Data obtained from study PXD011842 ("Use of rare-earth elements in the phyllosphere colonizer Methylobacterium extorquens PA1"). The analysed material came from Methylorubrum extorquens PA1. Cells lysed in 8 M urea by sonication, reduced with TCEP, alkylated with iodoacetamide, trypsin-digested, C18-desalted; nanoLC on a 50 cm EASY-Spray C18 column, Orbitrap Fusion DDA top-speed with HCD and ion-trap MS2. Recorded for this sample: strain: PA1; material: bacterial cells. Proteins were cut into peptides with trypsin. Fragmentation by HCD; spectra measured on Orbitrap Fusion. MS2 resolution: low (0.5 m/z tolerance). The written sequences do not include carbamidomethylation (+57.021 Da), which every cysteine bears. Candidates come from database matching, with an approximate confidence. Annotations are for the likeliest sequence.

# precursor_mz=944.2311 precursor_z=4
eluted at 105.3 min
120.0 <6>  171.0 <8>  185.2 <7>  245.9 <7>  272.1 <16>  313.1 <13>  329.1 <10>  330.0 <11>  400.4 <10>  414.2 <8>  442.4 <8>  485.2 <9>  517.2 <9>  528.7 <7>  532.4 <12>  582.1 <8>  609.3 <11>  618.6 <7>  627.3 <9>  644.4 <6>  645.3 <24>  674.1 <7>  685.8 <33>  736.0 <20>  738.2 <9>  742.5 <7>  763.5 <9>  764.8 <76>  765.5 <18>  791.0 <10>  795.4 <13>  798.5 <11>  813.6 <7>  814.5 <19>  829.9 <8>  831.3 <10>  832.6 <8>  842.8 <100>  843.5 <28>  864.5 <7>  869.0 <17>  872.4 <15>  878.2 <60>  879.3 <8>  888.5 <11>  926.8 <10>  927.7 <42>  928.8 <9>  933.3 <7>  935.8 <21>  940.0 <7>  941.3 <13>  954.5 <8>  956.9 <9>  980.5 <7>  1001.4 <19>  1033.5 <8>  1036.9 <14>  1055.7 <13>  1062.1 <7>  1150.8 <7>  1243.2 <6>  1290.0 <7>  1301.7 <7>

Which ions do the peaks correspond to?
y2 +PR 272.1
y3 +K 400.4
y7 798.5
y9 +GV 954.5
y10 +T 1055.7
y15++ 736.0
y16++ +G 764.8
y18++ +GV 842.8
y19++ +A 878.2
y20++ +V 927.7
y24++ 1150.8
y26++ +GQ 1243.2
b5 532.4
b6 +I 645.3
b7 +W 831.3
y19-H2O++ 869.0
b2-H2O 185.2
b6-H2O 627.3
b26-H2O++ 1301.7
y14++ or y22-H2O+++ 685.8
y21++ or b18-H2O++ 1001.4
y22++ or b19-H2O++ 1036.9
p-H2O++++ 940.0
imm(F) 120.0

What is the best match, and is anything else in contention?
* TTAEEIWNDTQGQLDAFVAGVGTGGTVTGVGEVLKPR, 99%

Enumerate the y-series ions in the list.
y2, y3, y7, y9, y10, y15, y16, y18, y19, y20, y24 and y26.

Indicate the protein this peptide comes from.
cysteine synthase (BK022_11395, A0A1S1P688), residues 174 to 210 (shared; other genes: 1).